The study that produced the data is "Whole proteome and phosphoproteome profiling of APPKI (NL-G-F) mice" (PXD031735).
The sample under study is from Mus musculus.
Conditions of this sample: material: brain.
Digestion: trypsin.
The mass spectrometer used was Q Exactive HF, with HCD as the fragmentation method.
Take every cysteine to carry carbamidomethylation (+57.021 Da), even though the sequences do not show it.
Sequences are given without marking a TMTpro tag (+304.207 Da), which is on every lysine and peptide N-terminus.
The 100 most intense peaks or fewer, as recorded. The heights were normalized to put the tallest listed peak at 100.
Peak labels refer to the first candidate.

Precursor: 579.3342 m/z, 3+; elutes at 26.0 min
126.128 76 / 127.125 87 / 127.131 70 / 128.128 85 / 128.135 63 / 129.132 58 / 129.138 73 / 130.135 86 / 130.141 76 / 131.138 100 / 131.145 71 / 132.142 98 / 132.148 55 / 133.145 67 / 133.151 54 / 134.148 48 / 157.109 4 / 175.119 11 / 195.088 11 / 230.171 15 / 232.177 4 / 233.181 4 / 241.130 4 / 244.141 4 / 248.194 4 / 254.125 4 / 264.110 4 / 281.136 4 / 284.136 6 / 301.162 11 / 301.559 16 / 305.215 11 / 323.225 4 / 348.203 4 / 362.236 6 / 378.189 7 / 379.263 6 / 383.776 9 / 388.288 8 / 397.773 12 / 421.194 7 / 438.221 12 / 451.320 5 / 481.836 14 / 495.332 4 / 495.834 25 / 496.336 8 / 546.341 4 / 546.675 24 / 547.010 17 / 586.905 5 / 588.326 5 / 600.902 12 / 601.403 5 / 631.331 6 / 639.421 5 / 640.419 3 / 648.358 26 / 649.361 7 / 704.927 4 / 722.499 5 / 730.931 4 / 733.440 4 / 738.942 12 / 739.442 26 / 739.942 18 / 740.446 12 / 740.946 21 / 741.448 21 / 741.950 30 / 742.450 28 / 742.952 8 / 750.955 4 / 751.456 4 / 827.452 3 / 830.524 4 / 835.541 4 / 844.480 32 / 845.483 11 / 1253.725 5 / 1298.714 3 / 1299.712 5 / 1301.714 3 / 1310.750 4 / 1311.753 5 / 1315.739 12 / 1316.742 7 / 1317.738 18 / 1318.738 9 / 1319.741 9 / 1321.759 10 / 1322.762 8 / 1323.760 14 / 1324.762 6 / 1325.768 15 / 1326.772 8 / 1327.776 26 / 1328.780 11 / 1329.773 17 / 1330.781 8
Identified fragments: reporter = 131.14 | reporter = 132.14 | reporter = 127.13 | reporter = 130.14 | reporter = 128.13 | reporter = 126.13 | reporter = 130.14 | reporter = 129.14 | reporter = 131.15 | reporter = 127.13 | reporter = 133.15 | reporter = 128.14 | reporter = 129.13 | reporter = 132.15 | reporter = 133.15 | reporter = 134.15 | y8-H3PO4 = 844.48 | y6-H3PO4 = 648.36 | b4 2+ = 495.83 | p-H3PO4 3+ = 546.68 | p-H3PO4 3+ isotope = 547.01 | b2 2+ = 397.77 | b6 2+ = 600.90 | y4-H3PO4 = 438.22 | tag ion = 305.22 | y3-H3PO4 = 301.16 | y8-H3PO4 isotope = 845.48 | y1 = 175.12 | b4 2+ isotope = 496.34 | y6-H3PO4 isotope = 649.36 | b1 = 362.24 | b6 2+ isotope = 601.40 | y2-H3PO4 = 244.14 | internal-PIH = 348.20 | y1-H2O = 157.11
Call: GKPVPIHGS(ph)R [99%]
Formula: C62[13C]14H129N18[15N]4O21P | Monoisotopic mass: 1734.9791 Da | Backbone bonds with an ion: 5 of 9 | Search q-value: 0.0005 | Protein's organism: Mus musculus